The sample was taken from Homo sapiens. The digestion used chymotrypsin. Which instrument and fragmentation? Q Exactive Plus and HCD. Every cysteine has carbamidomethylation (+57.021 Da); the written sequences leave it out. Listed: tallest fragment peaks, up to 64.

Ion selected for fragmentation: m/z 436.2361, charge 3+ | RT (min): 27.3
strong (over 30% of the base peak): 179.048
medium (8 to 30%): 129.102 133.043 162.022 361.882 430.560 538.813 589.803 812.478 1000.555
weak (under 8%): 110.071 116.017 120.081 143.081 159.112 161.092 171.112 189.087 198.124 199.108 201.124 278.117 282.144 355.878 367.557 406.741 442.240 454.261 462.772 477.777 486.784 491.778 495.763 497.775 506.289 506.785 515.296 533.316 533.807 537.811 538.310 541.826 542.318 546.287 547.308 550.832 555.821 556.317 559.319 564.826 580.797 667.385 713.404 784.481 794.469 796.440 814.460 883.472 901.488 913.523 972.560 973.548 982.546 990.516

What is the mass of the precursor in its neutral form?
1305.686 Da, calculated as (m/z − 1.00728) × 3.

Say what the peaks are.
imm(F) at 120.081, imm(C(cam)) at 133.043, int(ST-CO) at 161.092, y1 at 179.048, int(ST) at 189.087, b2-H2O at 198.124, b2-NH3 at 199.108, y2 at 278.117, precursor-NH3^3+ at 430.560, int(STPR) at 442.240, b8-H2O^2+ at 462.772, y8^2+ at 495.763, b9-H2O^2+ at 506.289, b9-NH3^2+ at 506.785, b9^2+ at 515.296, y9^2+ at 546.287, b10-H2O^2+ at 555.821, b10-NH3^2+ at 556.317, int(PKFSV) at 559.319, b10^2+ at 564.826, y10-H2O^2+ at 580.797, y10^2+ at 589.803, b6 at 667.385, int(PRPKFS) at 713.404, y8 at 990.516

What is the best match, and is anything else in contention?
KSTPRPKFSVC
Posterior probability: 99%

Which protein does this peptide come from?
Large ribosomal subunit protein uL1 (RPL10A, P62906), residues 56 to 66.

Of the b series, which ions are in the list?
b6, b9 and b10.